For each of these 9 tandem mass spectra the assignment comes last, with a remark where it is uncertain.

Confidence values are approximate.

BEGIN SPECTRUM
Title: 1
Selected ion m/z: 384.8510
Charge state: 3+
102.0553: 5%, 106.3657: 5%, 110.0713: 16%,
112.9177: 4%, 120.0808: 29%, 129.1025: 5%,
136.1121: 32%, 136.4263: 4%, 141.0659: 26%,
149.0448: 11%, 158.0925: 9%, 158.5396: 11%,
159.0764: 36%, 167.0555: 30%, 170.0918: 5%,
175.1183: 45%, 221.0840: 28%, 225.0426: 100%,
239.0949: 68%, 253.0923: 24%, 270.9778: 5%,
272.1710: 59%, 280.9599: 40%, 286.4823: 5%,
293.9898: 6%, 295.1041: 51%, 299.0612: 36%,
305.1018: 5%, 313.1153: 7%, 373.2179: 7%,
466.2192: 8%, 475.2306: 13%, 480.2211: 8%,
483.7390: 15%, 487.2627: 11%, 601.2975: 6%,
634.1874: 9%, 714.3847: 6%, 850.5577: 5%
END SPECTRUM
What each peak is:
* 175.12 = y1 +R
* 272.17 = y2 +P
* 373.22 = y3 +T
* 487.26 = y4 +N
* 601.30 = y5 +N
* 714.38 = y6 +I
* 483.74 = y8^2 +DH
* 158.09 = y1-NH3
* 475.23 = y8-NH3^2
* 159.08 = a2
* 480.22 = int DHIN
* 102.06 = imm E
* 110.07 = imm H
What it could be:
#1 GEDHINNTPR (99%)
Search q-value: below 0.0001

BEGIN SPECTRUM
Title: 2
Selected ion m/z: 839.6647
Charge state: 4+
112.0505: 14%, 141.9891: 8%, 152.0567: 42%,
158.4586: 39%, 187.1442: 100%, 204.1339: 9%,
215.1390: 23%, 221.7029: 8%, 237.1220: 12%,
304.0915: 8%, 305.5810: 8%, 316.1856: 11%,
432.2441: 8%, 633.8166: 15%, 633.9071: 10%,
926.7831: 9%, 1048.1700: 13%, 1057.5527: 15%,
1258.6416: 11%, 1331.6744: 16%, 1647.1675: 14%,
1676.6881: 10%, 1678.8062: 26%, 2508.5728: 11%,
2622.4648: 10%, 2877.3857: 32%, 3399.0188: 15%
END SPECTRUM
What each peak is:
* 204.13 = y2 +GK
* 432.24 = y4 +ID
* 1057.55 = y21^2
* 2877.39 = y30
* 215.14 = b2 +TI
* 316.19 = b3 +T
* 187.14 = a2
What it could be:
#1 TITYTDSSGAASSPTAVKLGGDDGKTEVVDIDGK (60%)

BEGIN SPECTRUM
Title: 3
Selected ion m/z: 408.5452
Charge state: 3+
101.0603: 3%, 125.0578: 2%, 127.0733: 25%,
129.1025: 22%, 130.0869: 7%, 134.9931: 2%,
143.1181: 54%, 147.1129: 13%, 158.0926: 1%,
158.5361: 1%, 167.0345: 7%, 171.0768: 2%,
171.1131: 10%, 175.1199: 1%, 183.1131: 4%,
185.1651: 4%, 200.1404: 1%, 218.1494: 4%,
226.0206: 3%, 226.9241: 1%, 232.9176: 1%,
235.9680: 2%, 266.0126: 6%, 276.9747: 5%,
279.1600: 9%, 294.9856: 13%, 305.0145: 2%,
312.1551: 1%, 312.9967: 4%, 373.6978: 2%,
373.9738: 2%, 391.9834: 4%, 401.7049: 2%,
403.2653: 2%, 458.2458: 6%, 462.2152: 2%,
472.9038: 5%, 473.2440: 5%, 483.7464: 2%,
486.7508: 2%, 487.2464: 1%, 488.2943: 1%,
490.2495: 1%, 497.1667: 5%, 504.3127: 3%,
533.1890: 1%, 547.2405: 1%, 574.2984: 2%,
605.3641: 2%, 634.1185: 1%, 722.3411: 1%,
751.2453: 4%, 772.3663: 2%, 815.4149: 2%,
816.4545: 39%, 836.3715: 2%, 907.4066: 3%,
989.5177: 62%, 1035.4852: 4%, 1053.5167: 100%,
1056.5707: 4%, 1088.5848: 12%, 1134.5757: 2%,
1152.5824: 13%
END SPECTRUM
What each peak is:
* 147.11 = y1 +K
* 218.15 = y2 +A
* 483.75 = y8^2
* 1053.52 = y9 +S
* 1152.58 = y10 +V
* 171.11 = b2 +AV
* 129.10 = y1-H2O
* 130.09 = y1-NH3
* 200.14 = y2-H2O
* 989.52 = y9-CH4SO
* 1088.58 = y10-CH4SO
* 1134.58 = y10-H2O
* 143.12 = a2
* 462.22 = int SM[Oxidation]AR
What it could be:
#1 AVSM[Oxidation]ARPYNAK (99%)
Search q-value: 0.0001

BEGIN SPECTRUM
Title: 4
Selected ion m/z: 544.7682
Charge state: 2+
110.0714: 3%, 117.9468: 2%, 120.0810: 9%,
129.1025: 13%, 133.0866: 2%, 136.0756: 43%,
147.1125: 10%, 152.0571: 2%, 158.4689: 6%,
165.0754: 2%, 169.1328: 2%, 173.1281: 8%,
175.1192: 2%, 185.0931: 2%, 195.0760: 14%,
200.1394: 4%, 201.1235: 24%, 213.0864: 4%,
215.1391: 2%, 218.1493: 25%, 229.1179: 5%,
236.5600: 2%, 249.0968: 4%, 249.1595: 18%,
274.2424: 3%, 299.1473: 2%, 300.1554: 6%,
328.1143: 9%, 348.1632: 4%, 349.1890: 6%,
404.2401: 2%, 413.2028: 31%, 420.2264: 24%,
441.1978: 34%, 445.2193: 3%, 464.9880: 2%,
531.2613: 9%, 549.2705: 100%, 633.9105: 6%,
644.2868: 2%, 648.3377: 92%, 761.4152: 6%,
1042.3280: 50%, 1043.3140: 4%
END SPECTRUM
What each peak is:
* 147.11 = y1 +K
* 218.15 = y2 +A
* 349.19 = y3 +M
* 420.23 = y4 +A
* 549.27 = y5 +E
* 648.34 = y6 +V
* 761.42 = y7 +L
* 213.09 = b2 +[Gln->pyro-Glu]-QT
* 328.11 = b3 +D
* 441.20 = b4 +L
* 129.10 = y1-H2O
* 200.14 = y2-H2O
* 201.12 = y2-NH3
* 531.26 = y5-H2O
* 195.08 = b2-H2O
* 185.09 = a2
* 413.20 = a4
* 229.12 = int DL
* 300.16 = int VEA
What it could be:
#1 [Gln->pyro-Glu]-QTDLVEAMAK (99%)
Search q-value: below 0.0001

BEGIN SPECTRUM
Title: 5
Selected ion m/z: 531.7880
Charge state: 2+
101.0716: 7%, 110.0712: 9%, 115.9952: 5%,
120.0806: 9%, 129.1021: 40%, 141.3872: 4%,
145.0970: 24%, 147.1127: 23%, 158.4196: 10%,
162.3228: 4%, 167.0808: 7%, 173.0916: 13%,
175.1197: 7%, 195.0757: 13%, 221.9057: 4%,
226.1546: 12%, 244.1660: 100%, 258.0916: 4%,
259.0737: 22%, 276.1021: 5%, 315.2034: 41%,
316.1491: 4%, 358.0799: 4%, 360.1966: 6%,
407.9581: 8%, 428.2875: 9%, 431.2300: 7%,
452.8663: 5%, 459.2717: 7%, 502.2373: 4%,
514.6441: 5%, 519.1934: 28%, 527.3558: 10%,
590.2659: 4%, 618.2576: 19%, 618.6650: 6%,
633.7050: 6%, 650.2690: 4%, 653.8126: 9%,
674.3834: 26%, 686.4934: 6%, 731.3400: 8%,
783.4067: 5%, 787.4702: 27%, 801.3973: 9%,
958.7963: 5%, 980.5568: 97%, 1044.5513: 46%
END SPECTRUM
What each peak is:
* 147.11 = y1 +K
* 244.17 = y2 +P
* 315.20 = y3 +A
* 428.29 = y4 +L
* 527.36 = y5 +V
* 787.47 = y7 +IM[Oxidation]
* 276.10 = b2 +QM[Oxidation]
* 129.10 = y1-H2O
* 226.15 = y2-H2O
* 258.09 = b2-H2O
* 259.07 = b2-NH3
* 519.19 = b4-NH3
* 618.26 = b5-NH3
* 801.40 = b7-H2O
* 101.07 = a1
* 360.20 = int IM[Oxidation]V
* 431.23 = int M[Oxidation]VLA
What it could be:
#1 QM[Oxidation]IM[Oxidation]VLAPK (99%)
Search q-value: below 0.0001

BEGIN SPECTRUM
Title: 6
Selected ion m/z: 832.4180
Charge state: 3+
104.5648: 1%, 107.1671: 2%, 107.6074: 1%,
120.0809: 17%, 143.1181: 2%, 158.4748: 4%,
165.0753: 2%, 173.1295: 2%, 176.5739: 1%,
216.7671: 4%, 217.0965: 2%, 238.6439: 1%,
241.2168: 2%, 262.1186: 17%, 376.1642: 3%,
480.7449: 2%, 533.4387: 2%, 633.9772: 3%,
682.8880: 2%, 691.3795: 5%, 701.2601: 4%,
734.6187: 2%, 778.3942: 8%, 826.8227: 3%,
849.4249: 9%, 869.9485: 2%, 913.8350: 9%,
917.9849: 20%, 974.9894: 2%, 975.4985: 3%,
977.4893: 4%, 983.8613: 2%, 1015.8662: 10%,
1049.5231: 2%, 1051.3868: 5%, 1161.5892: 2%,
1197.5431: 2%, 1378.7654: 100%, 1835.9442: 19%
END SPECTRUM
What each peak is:
* 238.64 = y4^2
* 849.42 = y7 +QMN
* 869.95 = y14^2
* 977.49 = y16^2 +QS
* 173.13 = a2
What it could be:
#1 TVPLMQSLYEWLQGQMNTLSR (60%)

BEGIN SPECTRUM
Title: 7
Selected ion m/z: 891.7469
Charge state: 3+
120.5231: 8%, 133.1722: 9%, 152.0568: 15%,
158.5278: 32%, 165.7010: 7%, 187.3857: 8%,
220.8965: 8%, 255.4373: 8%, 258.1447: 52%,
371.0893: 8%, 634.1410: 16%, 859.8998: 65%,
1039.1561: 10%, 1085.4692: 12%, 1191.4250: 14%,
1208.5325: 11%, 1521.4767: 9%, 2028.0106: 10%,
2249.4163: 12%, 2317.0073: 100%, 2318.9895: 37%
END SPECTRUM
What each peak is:
* 859.90 = y15^2
* 1085.47 = y18^2 +C[Carbamidomethyl]QY
* 2317.01 = y19 +F
* 1208.53 = y20^2 +V
* 258.14 = b3 +TGV
What it could be:
#1 TGVVFC[Carbamidomethyl]QYPEGVRFGEEEDDIAR (60%)

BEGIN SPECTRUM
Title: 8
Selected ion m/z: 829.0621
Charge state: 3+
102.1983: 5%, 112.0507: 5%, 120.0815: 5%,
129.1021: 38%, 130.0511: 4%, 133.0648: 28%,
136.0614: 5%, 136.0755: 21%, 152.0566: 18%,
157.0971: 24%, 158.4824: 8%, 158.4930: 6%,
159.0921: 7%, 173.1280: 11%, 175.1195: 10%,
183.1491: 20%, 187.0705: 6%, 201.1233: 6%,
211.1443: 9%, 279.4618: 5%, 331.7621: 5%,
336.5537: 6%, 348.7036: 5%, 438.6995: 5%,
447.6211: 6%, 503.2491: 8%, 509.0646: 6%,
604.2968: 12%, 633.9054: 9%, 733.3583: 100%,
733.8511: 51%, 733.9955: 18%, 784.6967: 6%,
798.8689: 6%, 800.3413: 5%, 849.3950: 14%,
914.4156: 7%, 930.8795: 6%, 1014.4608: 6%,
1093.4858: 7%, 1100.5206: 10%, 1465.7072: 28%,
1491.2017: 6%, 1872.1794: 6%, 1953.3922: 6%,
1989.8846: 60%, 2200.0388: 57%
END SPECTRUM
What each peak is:
* 175.12 = y1 +R
* 1465.71 = y13
* 733.36 = y13^2
* 798.87 = y14^2 +M
* 849.40 = y15^2 +T
* 1989.88 = y17 +YE
* 2200.04 = y19 +PI
* 1100.52 = y19^2
* 157.10 = b2 +GV
* 129.10 = a2
* 183.15 = int PI-CO
* 211.14 = int PI
* 503.25 = int EPIY
* 604.30 = int PIYET
* 120.08 = imm F
* 136.08 = imm Y
* 159.09 = imm W
What it could be:
#1 GVEPIYETMPGWSESTFGVKDR (90%)
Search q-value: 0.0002

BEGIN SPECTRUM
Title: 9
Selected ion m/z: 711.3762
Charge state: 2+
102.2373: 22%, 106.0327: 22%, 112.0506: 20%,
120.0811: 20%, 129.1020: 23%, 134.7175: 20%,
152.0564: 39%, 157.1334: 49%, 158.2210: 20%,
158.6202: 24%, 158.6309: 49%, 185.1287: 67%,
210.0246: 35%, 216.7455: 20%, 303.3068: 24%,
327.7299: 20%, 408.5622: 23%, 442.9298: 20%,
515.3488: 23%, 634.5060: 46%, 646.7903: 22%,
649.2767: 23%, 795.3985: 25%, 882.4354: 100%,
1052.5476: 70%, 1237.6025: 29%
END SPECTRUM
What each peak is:
* 795.40 = y6
* 882.44 = y7 +S
* 1052.55 = y9 +GL
* 1237.60 = y11 +GQ
* 185.13 = b2 +IA
* 129.10 = y1-H2O
* 157.13 = a2
* 120.08 = imm F
What it could be:
#1 IAGQGLSFEQMLK (90%)
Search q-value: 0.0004

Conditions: Sample from Escherichia coli. Minicells purified and lysed; anti-GFP pull-down of MS2-GFP-bound mRNA-protein complexes; on-bead trypsin digestion, C18 stage tips; nano-UPLC (Easy-nLC1000) 240-min gradient on Q Exactive Plus, HCD; MaxQuant/Perseus analysis. Protease for the digest: trypsin. The mass spectrometer was Q Exactive Plus. Charge deconvolution was applied to those fragments whose charge was readable.